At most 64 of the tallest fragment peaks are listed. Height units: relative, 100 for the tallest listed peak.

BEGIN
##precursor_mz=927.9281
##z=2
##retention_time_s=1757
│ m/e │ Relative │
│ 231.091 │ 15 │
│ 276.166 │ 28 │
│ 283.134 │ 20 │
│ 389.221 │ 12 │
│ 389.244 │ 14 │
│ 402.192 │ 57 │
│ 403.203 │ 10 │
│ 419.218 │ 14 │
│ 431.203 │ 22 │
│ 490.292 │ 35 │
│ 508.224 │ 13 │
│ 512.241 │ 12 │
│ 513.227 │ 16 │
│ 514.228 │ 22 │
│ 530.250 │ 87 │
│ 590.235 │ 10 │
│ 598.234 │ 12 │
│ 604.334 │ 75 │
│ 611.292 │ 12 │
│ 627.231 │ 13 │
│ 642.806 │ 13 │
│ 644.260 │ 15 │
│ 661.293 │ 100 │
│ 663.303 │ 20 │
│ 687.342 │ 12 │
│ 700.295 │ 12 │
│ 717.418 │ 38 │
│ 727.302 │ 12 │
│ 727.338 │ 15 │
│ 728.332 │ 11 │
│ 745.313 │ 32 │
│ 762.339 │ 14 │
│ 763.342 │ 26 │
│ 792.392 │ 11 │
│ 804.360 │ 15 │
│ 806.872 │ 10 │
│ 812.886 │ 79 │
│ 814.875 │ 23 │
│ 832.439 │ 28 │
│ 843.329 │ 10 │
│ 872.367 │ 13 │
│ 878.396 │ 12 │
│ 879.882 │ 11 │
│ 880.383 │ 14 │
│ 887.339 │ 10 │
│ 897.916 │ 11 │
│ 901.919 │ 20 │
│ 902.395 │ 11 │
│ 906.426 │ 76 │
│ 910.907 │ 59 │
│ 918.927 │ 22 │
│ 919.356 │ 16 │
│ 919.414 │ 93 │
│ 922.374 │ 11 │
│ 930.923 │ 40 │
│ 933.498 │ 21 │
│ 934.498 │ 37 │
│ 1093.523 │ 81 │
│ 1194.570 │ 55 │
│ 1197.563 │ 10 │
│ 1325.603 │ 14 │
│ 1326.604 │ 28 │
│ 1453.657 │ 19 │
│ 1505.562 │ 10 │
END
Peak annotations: 231.091: b2; 276.166: y2; 389.244: y3; 402.192: b3; 431.203: int. K[+43.0058]QM; 490.292: y4; 512.241: b4-18; 513.227: b4-17; 530.250: b4; 604.334: y5; 644.260: b5-17; 661.293: b5; 663.303: y11^2; 717.418: y6; 727.338: y12^2; 745.313: b6-17; 762.339: b6; 804.360: y13-17^2; 812.886: y13^2; 832.439: y7; 918.927: precursor-18^2; 919.414: precursor-17^2; 922.374: b7; 933.498: y8; 1093.523: y9; 1194.570: y10; 1325.603: y11; 1453.657: y12
ID: TEK[+43.0058]QMTC[+57.0215]TDINTLTR (confidence 0.65) or [+43.0058]-TEKQMTC[+57.0215]TDINTLTR (confidence 0.20)
Neutral mass: 1853.842 Da

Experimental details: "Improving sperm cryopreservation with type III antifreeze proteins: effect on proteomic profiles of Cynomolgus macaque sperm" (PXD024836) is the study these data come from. Cleavage enzyme: trypsin. Acquired on timsTOF Pro.